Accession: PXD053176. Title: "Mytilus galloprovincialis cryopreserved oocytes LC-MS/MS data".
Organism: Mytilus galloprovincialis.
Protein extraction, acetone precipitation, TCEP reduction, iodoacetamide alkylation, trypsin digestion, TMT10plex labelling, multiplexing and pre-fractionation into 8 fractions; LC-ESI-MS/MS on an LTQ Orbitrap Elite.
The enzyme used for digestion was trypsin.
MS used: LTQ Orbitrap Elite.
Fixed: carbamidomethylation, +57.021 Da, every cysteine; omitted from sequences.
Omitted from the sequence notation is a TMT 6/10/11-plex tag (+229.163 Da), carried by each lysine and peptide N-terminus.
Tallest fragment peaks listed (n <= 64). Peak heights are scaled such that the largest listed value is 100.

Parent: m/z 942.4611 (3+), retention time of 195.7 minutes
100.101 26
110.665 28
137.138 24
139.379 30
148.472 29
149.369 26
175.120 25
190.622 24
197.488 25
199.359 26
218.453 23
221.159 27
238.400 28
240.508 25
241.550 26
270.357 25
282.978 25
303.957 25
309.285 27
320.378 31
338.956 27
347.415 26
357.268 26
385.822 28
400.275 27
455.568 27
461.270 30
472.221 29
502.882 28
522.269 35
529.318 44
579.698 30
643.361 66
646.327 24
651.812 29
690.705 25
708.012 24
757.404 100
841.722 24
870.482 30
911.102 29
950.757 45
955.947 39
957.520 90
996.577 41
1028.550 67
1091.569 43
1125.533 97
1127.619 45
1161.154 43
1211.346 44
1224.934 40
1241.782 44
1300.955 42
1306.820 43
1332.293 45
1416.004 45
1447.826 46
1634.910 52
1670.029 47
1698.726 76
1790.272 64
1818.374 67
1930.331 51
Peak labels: y1 175.120, b2 400.275, b3 529.318, b4 643.361, b5 757.404, b6 870.482, b7 957.520, b8 1028.550, y10 1125.533, b9 1127.619
Candidates, best first:
1) LGENNLSAVPMTEDGFAMMWAGVR | 90%
Calculated mass: 2824.3549 Da; Precursor error: +2.3 ppm; Matched intensity: 24%; Cleavages seen: 10 of 23; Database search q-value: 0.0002; Protein match: Heterogeneous nuclear ribonucleoprotein U-like protein 1 (MGAL_10B089237, A0A8B6GMB0); Protein positions: 248-271; Species: Mytilus galloprovincialis; Neutral mass: 2824.361 Da; Stretches of unproven order: L1-G2, P10-D14, G15-V23